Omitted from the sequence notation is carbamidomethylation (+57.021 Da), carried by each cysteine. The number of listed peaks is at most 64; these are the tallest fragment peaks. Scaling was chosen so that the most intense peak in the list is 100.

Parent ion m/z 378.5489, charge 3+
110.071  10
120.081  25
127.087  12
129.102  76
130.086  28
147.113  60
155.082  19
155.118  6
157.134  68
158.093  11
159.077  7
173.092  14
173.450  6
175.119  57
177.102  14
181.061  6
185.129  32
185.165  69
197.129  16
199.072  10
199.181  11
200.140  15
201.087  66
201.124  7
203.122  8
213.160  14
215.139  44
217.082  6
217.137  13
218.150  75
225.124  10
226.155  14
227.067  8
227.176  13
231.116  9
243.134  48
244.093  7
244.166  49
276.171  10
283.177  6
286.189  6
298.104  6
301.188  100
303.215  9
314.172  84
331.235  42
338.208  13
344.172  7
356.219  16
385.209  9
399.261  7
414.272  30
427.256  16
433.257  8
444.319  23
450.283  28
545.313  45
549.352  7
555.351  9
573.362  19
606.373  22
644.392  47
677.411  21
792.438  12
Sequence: VLEDAGVFKR
Confidence: 0.99
Molecular formula: C51H84N14O15
Calculated monoisotopic mass: 1132.6241 Da
Error: +0.7 ppm
Intensity explained: 19%
Source protein: Galactose-1-phosphate uridylyltransferase (galT, Q8RHC9)
Protein positions: 481-490
Organism: Fusobacterium nucleatum
Precursor neutral mass: 1132.625 Da
Order not shown by the fragments: V1-L2
Peaks accounted for:
175.119 y1
303.215 y2
450.283 y3
549.352 y4
606.373 y5
677.411 y6
792.438 y7
213.160 b2
158.093 y1-NH3
286.189 y2-NH3
433.257 y3-NH3
185.165 a2
120.081 immonium F

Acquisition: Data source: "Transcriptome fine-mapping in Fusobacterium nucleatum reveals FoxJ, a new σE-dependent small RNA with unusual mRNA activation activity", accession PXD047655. This sample is of Fusobacterium nucleatum subsp. nucleatum ATCC 23726 origin. Conditions of this sample: strain: ATCC 23726; material: cells; genome: NZ_CP028109.1. Digestion of the proteins employed trypsin. The measurements used Orbitrap Fusion as the mass spectrometer and HCD for fragmentation.